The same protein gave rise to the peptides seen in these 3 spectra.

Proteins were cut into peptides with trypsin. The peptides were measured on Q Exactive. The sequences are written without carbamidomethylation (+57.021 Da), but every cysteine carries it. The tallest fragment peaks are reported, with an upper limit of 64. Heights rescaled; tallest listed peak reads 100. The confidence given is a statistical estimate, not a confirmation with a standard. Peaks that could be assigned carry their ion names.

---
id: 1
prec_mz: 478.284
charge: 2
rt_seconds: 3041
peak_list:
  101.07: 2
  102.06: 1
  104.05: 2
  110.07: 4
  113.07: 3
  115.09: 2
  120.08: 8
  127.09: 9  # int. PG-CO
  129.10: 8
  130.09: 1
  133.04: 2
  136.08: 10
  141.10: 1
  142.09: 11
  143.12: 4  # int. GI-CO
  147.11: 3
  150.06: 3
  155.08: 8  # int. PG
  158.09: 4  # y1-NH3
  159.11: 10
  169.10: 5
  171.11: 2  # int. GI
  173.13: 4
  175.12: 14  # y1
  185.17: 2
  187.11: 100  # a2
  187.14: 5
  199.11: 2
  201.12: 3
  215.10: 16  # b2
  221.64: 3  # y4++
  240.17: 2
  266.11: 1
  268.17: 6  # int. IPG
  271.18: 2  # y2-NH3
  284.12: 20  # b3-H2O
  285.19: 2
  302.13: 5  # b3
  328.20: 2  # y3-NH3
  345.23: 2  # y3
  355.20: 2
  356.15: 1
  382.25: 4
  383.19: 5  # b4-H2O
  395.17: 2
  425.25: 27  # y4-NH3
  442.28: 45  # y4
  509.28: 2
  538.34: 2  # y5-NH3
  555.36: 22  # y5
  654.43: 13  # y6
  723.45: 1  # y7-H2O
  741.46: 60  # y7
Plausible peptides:
1. DVSVIPGIR (99%)

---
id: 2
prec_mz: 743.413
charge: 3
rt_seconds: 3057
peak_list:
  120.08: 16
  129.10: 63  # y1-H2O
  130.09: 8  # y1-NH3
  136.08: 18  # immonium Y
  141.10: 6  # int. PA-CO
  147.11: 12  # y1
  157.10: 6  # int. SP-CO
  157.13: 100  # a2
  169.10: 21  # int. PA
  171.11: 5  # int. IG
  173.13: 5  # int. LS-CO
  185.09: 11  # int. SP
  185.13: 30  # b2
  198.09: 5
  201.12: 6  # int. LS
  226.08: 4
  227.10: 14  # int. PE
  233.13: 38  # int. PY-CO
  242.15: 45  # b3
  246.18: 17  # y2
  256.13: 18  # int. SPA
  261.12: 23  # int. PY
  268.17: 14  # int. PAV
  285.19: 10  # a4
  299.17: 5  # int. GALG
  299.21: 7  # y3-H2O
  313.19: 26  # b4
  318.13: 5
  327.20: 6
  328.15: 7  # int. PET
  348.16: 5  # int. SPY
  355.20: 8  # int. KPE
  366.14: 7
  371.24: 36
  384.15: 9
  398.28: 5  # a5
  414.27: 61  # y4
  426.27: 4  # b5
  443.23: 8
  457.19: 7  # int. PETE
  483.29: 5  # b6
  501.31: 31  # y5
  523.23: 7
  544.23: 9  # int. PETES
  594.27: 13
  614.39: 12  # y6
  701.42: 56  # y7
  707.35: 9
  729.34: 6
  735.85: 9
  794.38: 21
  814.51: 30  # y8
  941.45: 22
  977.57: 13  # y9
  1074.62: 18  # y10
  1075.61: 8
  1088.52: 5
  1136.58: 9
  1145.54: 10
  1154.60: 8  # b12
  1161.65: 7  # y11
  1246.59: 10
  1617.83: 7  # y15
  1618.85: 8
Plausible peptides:
1. AIGALGKPETESPYLSISPAVK (99%)

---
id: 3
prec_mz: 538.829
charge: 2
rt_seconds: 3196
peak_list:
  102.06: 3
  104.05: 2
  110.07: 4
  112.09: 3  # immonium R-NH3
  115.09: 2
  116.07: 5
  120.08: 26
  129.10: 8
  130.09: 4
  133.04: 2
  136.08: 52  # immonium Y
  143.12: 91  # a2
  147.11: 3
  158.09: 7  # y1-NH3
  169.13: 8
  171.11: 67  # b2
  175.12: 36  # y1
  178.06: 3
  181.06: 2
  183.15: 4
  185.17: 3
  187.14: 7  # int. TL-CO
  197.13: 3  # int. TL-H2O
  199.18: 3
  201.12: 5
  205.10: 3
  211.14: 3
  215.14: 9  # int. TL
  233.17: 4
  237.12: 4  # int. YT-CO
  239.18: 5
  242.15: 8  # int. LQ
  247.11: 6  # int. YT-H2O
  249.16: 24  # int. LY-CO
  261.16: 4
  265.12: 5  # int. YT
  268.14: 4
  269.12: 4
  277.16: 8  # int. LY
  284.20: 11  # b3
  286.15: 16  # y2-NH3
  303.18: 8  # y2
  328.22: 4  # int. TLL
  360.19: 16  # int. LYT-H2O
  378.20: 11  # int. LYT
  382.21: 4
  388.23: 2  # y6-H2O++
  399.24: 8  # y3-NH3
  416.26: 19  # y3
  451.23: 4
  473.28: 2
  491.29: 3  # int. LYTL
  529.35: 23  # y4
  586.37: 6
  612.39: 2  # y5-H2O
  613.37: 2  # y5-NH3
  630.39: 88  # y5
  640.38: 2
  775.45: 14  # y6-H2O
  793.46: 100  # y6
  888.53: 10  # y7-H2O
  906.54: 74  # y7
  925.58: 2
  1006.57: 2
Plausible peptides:
1. AVLYTLLQR (99%)

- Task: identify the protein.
  Alpha-2-macroglobulin domain-containing protein (HMPREF9195_01660, A0AA87NR55, Treponema medium).